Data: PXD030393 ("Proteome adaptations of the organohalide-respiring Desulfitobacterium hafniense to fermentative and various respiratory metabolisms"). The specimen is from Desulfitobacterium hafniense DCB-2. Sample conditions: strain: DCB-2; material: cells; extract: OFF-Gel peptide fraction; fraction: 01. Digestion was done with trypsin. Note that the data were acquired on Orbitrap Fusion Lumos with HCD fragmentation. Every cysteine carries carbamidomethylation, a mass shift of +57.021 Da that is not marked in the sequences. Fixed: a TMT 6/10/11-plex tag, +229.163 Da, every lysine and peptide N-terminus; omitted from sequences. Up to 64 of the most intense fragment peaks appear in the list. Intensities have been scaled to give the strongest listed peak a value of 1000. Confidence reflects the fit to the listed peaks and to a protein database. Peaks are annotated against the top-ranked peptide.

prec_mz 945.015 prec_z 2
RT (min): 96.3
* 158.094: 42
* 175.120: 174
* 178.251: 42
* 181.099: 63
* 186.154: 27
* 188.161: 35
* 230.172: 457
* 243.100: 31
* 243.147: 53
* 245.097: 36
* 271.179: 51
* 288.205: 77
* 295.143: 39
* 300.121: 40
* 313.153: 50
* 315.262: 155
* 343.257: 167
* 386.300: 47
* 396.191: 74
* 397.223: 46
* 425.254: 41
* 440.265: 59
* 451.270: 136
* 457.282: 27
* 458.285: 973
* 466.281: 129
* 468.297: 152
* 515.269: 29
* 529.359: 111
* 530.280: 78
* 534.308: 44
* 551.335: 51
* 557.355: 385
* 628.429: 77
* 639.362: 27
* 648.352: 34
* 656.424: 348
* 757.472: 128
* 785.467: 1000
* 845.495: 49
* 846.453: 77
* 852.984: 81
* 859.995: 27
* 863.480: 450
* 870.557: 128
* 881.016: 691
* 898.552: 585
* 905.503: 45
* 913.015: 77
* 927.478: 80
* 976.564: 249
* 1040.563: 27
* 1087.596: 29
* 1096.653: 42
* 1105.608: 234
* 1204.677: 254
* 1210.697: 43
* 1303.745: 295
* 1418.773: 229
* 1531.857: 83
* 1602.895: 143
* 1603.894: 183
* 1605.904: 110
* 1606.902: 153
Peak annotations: 175.120 is y1 | 288.205 is y2 | 343.257 is b1 | 458.285 is b2 | 557.355 is b3 | 656.424 is b4 | 785.467 is b5 | 898.552 is b6 | 1096.653 is b8 | 1210.697 is b9 | 158.094 is y1-NH3 | 271.179 is y2-NH3 | 468.297 is y4-CH4SO | 515.269 is y4-NH3 | 927.478 is y8-CH4SO | 1040.563 is y9-CH4SO | 315.262 is a1 | 529.359 is a3 | 628.429 is a4 | 757.472 is a5 | 870.557 is a6 | 913.015 is precursor-CH4SO++ | 245.097 is internal M(ox)P | 295.143 is internal PTN-H2O | 313.153 is internal PTN | 230.172 is intact tag
Candidates, best first:
1. LDVVEIPTNM(ox)PM(ox)IR (confidence 0.99)
Elemental formula: C79[13C]4H142N19[15N]O25S2 | Bond coverage: 10 of 13 | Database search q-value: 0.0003 | Source protein: Protein translocase subunit SecA (secA, Q24MT3) | Species: Desulfitobacterium hafniense | Neutral mass: 1888.015 Da | Stretches of unproven order: P7-T8, M10-M12